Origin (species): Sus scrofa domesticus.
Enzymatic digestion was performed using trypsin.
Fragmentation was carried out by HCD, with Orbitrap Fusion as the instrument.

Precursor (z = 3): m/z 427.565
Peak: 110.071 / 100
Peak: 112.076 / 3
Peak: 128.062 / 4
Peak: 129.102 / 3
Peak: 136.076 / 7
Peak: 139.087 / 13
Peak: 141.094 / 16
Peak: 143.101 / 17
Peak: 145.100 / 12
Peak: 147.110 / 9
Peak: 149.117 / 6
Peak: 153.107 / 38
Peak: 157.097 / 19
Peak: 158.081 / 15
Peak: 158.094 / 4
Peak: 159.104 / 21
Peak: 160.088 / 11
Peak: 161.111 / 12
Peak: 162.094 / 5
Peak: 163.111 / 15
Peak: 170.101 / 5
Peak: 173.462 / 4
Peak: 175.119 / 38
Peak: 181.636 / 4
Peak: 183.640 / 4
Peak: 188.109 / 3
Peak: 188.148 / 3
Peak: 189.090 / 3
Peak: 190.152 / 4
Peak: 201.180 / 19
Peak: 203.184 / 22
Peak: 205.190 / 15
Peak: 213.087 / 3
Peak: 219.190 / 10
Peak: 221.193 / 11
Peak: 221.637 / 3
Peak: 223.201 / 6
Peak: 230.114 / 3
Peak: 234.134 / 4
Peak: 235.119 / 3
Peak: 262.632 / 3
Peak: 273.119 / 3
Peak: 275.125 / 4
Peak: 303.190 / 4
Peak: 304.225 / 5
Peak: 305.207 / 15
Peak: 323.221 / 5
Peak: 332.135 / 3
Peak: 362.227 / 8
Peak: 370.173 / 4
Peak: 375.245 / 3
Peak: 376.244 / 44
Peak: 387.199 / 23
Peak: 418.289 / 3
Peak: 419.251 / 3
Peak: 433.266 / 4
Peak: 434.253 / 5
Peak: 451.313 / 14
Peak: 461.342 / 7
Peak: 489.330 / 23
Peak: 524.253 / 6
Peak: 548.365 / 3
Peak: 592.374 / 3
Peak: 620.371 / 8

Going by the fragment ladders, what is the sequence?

The neutral mass calculated from the precursor m/z 427.565 and charge 3+ is 1279.673 Da.

Reading from the C-terminal end, the y series starts at water plus a proton (19.018):
y1 175.119: +156.101 = R
y3 387.199: +212.080 = a gap consistent with D + P
y4 524.253: +137.054 = H
Final y -> MH+: 756.43 = an unread stretch

The b series is read from the N-terminus and starts from a proton (1.007):
b1 376.244: +375.237 = A with the terminal +304.21
b2 489.330: +113.086 = L/I
b3 620.371: +131.041 = M

b 620.371 plus y 524.253 differs from the neutral mass plus two protons by 137.06 = H

So far the sequence reads (+304.21)-ALMHH[212.080 Da]R, with masses in place of the unread parts. Read L as L or I.

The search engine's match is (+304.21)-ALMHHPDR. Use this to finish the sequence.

Gap 212.080 -> PD (212.080)
Calculated mass 1279.676 Da; observed 1279.673 Da.

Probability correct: 98%
Peak assignments: 110.07 -> immonium H, 158.09 -> y1-NH3, 175.12 -> y1, 262.63 -> y4^2, 273.12 -> y2-NH3, 370.17 -> y3-NH3, 376.24 -> b1, 387.20 -> y3, 461.34 -> a2, 489.33 -> b2, 524.25 -> y4, 592.37 -> a3, 620.37 -> b3